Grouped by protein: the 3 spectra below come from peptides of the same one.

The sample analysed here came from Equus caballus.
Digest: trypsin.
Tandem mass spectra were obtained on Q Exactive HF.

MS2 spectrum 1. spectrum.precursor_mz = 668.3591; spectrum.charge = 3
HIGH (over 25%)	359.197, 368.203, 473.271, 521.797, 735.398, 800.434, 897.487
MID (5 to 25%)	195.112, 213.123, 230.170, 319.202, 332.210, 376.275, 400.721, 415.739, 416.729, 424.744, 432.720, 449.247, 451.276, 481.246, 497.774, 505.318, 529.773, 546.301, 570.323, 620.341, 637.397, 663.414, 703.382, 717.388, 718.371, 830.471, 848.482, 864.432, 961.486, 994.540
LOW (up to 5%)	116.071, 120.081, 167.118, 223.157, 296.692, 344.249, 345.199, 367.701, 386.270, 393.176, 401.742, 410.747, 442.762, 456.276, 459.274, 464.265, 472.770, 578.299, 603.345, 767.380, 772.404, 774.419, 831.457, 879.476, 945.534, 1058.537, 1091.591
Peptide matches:
* [TMT6plex]-RSFDIPPPPM[Oxidation]DEK[TMT6plex] (99%)
Peak annotations: b4++ 368.203 | b6++ 473.271 | b4 735.398 | y5-CH4SO 800.434 | y6-CH4SO 897.487 | b7++ 521.797 | b4-H2O++ 359.197 | b5 848.482 | y6-CH4SO++ 449.247 | y2 505.318 | y7-CH4SO 994.540 | b5++ 424.744 | y6++ 481.246 | y5 864.432 | whole tag 230.170 | y6 961.486 | y1 376.275 | y4-CH4SO 703.382 | y3 620.341 | b5-H2O++ 415.739 | b8++ 570.323 | y7-CH4SO++ 497.774 | b4-H2O 717.388 | b4-NH3 718.371 | y5++ 432.720 | y5-CH4SO++ 400.721 | y7++ 529.773 | internal-PP 195.112 | b5-H2O 830.471 | y8-CH4SO++ 546.301 | y7 1058.537 | y8++ 578.299 | internal-PP-CO 167.118 | b5-NH3 831.457 | y4 767.380 | b6-H2O++ 464.265 | F immonium 120.081 | b1 386.270 | y8-CH4SO 1091.591 | b2-NH3 456.276 | b6 945.534 | b3-NH3 603.345

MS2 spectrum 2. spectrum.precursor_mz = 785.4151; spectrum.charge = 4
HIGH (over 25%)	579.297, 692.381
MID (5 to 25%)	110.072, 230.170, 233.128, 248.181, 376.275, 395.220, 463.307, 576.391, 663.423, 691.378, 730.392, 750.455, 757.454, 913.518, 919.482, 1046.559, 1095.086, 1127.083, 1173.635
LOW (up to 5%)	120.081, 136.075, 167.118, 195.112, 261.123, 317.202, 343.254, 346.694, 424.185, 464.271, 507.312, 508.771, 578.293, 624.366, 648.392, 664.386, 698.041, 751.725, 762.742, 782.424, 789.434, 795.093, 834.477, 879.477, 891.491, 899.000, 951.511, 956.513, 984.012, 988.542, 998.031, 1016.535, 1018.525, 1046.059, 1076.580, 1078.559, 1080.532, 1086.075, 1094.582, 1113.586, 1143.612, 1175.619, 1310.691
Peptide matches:
* [TMT6plex]-SFDIPPPPM[Oxidation]DEK[TMT6plex]HPYYSSISK[TMT6plex] (99%)
Peak annotations: b4 692.381 | b3 579.297 | y8 1173.635 | whole tag 230.170 | y14-CH4SO++ 1046.559 | y2 463.307 | y15-CH4SO++ 1095.086 | y6 913.518 | y5 750.455 | y1 376.275 | y4 663.423 | H immonium 110.072 | internal-PY-CO 233.128 | y3 576.391 | y15++ 1127.083 | internal-PY 261.123 | a4 664.386 | y16-CH4SO++ 1143.612 | y7 1076.580 | b5 789.434 | y15+++ 751.725 | y14++ 1078.559 | y11++ 899.000 | y16++ 1175.619 | Y immonium 136.075 | y9 1310.691 | y12++ 956.513 | b2 464.271 | y10++ 834.477 | b1 317.202 | internal-PP 195.112 | F immonium 120.081 | internal-PP-CO 167.118 | internal-PYY 424.185 | internal-EK[TMT6plex]H 624.366

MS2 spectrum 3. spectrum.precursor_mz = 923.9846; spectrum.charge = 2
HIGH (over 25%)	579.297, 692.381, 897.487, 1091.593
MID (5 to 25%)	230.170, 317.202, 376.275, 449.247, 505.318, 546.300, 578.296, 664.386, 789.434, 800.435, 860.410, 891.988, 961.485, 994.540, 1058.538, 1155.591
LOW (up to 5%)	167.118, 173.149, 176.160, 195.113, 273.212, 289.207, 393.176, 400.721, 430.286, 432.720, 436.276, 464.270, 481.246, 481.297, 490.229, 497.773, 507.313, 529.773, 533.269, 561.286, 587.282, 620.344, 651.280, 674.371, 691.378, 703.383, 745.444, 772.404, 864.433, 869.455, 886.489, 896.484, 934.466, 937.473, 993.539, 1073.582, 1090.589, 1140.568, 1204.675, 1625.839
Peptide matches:
* [TMT6plex]-SFDIPPPPM[Oxidation]DEK[TMT6plex] (99%)
Peak annotations: b3 579.297 | y8-CH4SO 1091.593 | y6-CH4SO 897.487 | b4 692.381 | y7-CH4SO 994.540 | y2 505.318 | whole tag 230.170 | precursor-CH4SO++ 891.988 | b5 789.434 | y8++ 578.296 | y5-CH4SO 800.435 | y6-CH4SO++ 449.247 | b1 317.202 | y8 1155.591 | a4 664.386 | y8-CH4SO++ 546.300 | y6 961.485 | y7 1058.538 | y1 376.275 | y7-CH4SO++ 497.773 | y6++ 481.246 | b2 464.270 | a2 436.276 | internal-PP 195.113 | y7++ 529.773 | y3 620.344 | y9-CH4SO 1204.675 | a1 289.207 | y5 864.433 | b6 886.489 | internal-PP-CO 167.118 | y4-CH4SO 703.383 | b4-H2O 674.371 | b3-H2O 561.286 | internal-PPPPM[Oxidation]D 651.280

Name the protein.
Phosphoglycerate mutase (PGAM2, A0A9L0TKB5).

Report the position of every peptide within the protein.
RSFDIPPPPMDEK (117-129), SFDIPPPPMDEK (118-129), SFDIPPPPMDEKHPYYSSISK (118-138).

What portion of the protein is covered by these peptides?
The peptides cover 22 of the 264 residues, i.e. 8%.